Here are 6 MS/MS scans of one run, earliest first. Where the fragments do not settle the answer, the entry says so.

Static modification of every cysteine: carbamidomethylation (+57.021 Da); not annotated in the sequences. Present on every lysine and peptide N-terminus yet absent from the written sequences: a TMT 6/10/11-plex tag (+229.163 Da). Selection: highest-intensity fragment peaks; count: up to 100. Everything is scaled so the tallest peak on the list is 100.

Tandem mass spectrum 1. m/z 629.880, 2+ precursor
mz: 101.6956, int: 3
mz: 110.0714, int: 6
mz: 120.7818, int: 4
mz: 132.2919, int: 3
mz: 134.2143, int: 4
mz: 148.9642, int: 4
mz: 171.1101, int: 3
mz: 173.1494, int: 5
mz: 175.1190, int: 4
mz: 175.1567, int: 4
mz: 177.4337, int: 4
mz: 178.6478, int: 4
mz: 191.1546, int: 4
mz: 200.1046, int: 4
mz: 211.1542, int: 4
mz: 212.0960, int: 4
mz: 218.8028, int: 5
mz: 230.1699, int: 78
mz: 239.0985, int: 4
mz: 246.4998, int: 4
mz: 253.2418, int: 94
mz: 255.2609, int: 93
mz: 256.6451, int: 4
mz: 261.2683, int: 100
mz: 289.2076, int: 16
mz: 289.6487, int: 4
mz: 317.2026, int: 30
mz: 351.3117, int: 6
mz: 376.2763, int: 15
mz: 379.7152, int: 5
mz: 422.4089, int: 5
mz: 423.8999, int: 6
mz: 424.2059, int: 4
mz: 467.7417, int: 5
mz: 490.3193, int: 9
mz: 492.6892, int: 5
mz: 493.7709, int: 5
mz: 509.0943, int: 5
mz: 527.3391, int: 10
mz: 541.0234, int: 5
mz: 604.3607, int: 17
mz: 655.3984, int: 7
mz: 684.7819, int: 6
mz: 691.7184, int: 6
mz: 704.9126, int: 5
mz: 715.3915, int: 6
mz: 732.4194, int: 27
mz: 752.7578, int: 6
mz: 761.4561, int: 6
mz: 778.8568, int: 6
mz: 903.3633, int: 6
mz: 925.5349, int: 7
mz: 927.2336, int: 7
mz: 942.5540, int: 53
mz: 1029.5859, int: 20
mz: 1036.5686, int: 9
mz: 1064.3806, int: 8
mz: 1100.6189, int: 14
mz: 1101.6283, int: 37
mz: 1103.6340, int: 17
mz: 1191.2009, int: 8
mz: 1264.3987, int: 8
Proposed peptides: {"SPLQNNK": 0.60}
Annotation:
230.1699 tag ion
942.5540 y6
317.2026 b1
732.4194 y4
604.3607 y3
289.2076 a1
376.2763 y1
527.3391 b3
490.3193 y2
655.3984 b4
925.5349 y6-NH3
715.3915 y4-NH3

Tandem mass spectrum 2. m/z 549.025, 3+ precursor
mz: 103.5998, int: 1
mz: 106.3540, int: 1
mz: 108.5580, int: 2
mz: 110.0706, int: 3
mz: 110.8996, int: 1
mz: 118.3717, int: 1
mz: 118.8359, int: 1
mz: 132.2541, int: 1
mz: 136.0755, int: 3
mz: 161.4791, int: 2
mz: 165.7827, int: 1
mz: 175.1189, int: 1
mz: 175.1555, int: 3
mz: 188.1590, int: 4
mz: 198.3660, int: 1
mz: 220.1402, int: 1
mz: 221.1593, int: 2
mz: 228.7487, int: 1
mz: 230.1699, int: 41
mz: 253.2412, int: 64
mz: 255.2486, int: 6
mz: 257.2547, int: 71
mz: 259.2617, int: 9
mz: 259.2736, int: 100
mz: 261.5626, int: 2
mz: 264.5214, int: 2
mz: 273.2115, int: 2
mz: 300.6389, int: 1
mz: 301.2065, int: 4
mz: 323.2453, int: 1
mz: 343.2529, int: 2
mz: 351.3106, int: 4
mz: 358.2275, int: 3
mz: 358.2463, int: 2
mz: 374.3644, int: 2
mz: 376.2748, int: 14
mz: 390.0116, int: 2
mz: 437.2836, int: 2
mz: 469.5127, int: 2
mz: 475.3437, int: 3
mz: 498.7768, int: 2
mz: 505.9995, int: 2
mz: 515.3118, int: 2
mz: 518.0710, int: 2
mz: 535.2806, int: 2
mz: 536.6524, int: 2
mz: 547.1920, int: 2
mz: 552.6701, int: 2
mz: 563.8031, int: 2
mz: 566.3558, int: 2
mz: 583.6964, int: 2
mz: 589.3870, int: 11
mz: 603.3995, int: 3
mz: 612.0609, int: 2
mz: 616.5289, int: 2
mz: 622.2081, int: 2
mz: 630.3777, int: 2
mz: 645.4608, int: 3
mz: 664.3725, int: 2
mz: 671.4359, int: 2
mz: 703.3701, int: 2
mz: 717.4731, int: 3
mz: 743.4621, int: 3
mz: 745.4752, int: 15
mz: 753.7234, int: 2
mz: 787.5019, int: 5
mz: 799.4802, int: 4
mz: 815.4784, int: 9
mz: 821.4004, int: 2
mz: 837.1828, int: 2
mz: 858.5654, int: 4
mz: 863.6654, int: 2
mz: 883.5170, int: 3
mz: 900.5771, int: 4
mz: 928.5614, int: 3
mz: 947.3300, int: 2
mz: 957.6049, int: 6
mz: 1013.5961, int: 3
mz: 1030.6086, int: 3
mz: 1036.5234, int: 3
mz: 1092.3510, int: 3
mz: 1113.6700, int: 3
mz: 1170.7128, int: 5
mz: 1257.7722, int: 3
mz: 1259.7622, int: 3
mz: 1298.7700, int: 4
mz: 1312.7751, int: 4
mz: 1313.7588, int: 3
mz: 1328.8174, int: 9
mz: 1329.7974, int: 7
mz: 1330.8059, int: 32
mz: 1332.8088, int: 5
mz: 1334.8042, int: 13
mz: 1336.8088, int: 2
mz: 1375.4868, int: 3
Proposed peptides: {"AKEIGVNVK": 0.90}
Modified residues: only the fixed ones
Chemical formula: C66[13C]12H136N15[15N]3O19
Calculated mass: 1644.0543 Da
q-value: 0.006
Species: Mytilus galloprovincialis
Annotation:
230.1699 tag ion
745.4752 y5
376.2748 y1
589.3870 y3
957.6049 b5
787.5019 b3
1170.7128 b7
900.5771 b4
301.2065 b1
858.5654 y6
475.3437 y2
671.4359 y4-NH3
273.2115 a1

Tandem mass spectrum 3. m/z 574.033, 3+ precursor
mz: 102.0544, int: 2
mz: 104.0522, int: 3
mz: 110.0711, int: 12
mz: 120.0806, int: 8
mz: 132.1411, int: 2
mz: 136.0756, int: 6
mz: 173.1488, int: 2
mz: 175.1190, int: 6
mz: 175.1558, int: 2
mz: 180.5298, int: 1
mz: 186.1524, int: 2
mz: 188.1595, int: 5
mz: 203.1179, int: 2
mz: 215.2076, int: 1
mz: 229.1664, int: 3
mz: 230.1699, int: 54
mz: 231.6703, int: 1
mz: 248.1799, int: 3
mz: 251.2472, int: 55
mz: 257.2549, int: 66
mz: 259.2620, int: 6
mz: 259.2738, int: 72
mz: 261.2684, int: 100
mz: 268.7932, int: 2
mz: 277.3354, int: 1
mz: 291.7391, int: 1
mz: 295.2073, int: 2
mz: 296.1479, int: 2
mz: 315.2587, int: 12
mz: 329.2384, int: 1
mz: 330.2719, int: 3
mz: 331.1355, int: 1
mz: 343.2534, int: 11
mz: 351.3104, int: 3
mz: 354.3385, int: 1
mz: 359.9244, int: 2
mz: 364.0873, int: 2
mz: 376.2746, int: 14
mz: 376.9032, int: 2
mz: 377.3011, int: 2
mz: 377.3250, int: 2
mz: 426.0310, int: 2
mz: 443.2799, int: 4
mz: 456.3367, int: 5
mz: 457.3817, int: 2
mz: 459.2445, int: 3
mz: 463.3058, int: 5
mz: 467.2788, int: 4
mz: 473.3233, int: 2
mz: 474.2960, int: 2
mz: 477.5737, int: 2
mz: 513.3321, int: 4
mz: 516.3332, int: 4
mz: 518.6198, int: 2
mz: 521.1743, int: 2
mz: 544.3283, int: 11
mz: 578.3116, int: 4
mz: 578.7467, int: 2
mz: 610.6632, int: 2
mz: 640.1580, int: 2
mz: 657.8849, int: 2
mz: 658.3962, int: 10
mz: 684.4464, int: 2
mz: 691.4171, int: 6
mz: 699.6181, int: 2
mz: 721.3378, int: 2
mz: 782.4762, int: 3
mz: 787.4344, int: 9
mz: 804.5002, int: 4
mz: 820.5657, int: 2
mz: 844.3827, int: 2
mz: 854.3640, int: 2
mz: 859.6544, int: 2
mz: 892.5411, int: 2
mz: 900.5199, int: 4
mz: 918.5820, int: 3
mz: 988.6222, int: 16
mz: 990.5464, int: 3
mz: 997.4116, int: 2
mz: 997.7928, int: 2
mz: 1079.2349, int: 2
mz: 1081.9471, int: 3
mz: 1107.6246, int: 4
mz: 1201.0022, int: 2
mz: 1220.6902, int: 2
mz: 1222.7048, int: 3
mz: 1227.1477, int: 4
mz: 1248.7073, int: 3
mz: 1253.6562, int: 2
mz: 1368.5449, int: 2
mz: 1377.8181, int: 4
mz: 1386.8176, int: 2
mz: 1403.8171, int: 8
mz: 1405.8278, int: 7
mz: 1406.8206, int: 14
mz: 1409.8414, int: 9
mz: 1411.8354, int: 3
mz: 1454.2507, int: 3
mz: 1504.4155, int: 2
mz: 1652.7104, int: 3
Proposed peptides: {"ILSDEISKK": 0.65}
Annotation:
230.1699 tag ion
376.2746 y1
315.2587 a1
343.2534 b1
658.3962 b4
787.4344 b5
456.3367 b2
900.5199 b6
1377.8181 y8
102.0544 E immonium
820.5657 y3

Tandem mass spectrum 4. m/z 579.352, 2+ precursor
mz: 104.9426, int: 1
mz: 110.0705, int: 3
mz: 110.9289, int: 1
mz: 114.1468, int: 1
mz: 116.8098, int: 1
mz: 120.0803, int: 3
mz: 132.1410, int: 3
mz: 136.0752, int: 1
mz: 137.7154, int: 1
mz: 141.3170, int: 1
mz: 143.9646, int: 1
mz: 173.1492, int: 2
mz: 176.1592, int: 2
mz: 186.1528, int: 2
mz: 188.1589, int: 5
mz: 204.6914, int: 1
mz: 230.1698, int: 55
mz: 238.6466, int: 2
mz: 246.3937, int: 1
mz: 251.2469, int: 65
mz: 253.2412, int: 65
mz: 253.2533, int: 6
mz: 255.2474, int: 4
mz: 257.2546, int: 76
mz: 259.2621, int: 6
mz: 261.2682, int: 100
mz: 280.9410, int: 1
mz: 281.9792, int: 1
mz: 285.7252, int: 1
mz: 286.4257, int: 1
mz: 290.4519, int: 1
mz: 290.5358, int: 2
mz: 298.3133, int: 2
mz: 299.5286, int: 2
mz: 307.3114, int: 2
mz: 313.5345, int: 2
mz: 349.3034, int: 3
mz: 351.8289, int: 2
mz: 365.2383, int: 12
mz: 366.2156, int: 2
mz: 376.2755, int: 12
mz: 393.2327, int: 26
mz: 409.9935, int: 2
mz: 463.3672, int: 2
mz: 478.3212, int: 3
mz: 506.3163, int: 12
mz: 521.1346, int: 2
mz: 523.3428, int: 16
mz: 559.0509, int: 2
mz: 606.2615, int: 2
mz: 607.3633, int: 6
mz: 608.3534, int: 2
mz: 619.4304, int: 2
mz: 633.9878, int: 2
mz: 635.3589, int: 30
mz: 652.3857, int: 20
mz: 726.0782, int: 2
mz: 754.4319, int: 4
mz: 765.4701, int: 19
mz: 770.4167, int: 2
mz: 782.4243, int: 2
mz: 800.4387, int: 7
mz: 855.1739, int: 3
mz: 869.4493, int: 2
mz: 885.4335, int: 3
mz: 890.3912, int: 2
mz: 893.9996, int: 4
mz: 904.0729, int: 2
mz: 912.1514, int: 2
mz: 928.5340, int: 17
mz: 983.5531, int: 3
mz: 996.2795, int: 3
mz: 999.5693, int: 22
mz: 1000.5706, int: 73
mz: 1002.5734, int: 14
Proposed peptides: none found

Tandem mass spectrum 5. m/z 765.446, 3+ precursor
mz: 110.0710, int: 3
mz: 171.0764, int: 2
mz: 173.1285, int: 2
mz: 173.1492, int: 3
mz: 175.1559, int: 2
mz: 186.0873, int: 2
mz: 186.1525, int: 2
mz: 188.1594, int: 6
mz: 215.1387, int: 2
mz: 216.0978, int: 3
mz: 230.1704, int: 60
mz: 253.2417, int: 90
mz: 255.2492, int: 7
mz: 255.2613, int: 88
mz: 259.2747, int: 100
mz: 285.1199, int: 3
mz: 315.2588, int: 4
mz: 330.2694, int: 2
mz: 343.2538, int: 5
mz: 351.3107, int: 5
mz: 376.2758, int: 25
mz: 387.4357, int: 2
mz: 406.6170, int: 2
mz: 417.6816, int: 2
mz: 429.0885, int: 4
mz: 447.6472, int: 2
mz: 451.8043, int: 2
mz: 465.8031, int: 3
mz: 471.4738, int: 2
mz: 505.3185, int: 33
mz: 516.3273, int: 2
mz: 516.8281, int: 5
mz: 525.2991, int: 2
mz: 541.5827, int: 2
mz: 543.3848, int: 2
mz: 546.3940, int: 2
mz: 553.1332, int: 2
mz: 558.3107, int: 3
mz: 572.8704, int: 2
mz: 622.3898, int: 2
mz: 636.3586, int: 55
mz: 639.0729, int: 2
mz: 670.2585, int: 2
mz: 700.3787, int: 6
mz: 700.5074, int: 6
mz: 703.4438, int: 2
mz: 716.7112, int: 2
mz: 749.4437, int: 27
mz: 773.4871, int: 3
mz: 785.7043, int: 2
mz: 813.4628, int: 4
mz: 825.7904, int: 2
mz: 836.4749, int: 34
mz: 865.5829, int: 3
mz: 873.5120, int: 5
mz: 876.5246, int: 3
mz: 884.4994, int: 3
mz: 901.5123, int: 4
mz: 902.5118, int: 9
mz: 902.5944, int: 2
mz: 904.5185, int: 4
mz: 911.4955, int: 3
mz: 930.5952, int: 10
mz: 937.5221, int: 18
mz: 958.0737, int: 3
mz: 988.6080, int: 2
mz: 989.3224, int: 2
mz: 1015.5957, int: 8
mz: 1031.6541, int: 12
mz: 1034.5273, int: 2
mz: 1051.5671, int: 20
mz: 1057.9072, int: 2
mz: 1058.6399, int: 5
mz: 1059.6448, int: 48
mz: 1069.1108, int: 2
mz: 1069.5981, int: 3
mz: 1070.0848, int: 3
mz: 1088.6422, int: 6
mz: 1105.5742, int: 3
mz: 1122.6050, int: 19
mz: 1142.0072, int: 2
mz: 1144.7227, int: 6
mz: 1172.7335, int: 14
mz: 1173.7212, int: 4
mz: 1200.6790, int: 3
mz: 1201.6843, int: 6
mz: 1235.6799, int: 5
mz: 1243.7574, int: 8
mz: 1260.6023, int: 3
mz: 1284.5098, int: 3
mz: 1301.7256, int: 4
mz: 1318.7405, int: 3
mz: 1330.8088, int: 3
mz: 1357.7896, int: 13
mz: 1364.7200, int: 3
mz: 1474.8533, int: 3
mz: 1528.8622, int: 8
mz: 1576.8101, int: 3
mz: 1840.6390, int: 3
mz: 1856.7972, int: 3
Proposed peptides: not identified

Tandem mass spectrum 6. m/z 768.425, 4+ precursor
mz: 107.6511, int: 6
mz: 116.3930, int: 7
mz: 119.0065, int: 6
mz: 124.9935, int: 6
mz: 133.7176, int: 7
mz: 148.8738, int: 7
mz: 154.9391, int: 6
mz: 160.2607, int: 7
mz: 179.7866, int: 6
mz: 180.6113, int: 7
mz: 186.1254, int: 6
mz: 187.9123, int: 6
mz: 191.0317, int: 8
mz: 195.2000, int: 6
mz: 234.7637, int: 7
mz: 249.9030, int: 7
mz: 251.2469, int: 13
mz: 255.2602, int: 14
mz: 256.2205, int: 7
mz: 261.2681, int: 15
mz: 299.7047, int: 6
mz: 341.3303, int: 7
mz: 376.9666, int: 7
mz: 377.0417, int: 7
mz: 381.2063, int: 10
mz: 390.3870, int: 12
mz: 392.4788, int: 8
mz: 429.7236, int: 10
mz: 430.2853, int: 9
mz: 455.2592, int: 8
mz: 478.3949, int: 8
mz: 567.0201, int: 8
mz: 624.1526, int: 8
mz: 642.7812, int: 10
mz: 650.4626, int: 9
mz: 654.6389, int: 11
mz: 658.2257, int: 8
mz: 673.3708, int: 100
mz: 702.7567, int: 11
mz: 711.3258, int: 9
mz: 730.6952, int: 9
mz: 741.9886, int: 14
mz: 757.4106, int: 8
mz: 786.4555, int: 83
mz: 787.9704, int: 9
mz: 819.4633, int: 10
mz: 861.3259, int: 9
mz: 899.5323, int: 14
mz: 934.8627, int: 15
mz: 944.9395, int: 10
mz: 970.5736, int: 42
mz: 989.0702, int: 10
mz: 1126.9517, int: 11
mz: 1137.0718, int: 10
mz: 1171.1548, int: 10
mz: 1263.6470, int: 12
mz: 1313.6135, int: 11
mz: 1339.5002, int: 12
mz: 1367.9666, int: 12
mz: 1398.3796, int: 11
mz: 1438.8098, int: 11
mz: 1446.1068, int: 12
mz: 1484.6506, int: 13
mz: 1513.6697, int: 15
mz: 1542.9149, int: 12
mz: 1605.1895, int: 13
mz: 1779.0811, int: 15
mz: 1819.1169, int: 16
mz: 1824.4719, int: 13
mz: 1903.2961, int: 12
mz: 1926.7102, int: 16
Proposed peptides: not identified

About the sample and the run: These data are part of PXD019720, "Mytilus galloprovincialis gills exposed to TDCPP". The sample analysed here came from Mytilus galloprovincialis. Mediterranean mussels were exposed for 7 and 28 days to seawater (control), an acetone solvent control, or 10 µg/L of the flame retardant TDCPP, and their gill proteomes were compared. Gill protein pools from the six treatments were labelled with TMT 6-plex, with one pool per treatment in each of three multiplexed experiments. Each experiment was split into eight high-pH reversed-phase fractions. Sample conditions: run type: fraction series; material: gills; mixed conditions: control, solvent control (acetone) and TDCPP 10 µg/L at 7 and 28 days; extract: high pH reversed-phase peptide fraction; fraction: fraction 6. Proteins were cut into peptides with trypsin. What were the spectra measured on? LTQ Orbitrap Elite.